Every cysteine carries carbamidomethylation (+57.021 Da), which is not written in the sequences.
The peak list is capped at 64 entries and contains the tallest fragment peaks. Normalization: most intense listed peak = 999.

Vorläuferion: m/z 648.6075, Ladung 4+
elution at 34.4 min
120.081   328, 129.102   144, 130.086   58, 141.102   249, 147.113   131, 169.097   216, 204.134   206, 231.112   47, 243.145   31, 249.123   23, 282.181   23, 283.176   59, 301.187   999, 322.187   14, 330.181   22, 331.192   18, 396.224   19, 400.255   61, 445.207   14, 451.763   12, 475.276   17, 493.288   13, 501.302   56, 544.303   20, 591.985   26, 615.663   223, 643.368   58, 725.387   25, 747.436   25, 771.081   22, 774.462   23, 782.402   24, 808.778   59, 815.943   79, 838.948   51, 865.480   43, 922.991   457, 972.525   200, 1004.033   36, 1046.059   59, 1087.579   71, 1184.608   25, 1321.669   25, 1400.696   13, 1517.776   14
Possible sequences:
- [+26.0157]-AAINKHIQTLRDWGVDVFTVPGK | 0.85
PTMs: an acetaldehyde adduct on the N-terminus
Monoisotopic mass: 2590.4020 Da
Mass error: -0.4 ppm
Matched intensity: 91%
Backbone bonds with an ion: 15 of 22
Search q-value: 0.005
Taxon: Escherichia coli
Order taken from the database: A1-A2, K5-H6, T9-G14
Assigned peaks: 147.113 y(1) | 204.134 y(2) | 301.187 y(3) | 400.255 y(4) | 501.302 y(5) | 747.436 y(7) | 169.097 b(2) | 282.181 b(3) | 396.224 b(4) | 331.192 b(6)++ | 774.462 b(7) | 451.763 b(8)++ | 815.943 b(14)++ | 544.303 b(14)+++ | 865.480 b(15)++ | 922.991 b(16)++ | 615.663 b(16)+++ | 972.525 b(17)++ | 1046.059 b(18)++ | 129.102 y(1)-H2O | 130.086 y(1)-NH3 | 283.176 y(3)-H2O | 643.368 b(6)-H2O | 322.187 b(6)-H2O++ | 1087.579 b(19)-H2O++ | 141.102 a(2) | 231.112 internal FT-H2O | 243.145 internal NK | 249.123 internal FT | 493.288 internal INKH | 120.081 imm F

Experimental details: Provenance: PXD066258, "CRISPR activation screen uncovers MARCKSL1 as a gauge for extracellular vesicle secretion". The sample under study is from Homo sapiens. Proteolytic enzyme: trypsin. Note that fragmentation was by HCD.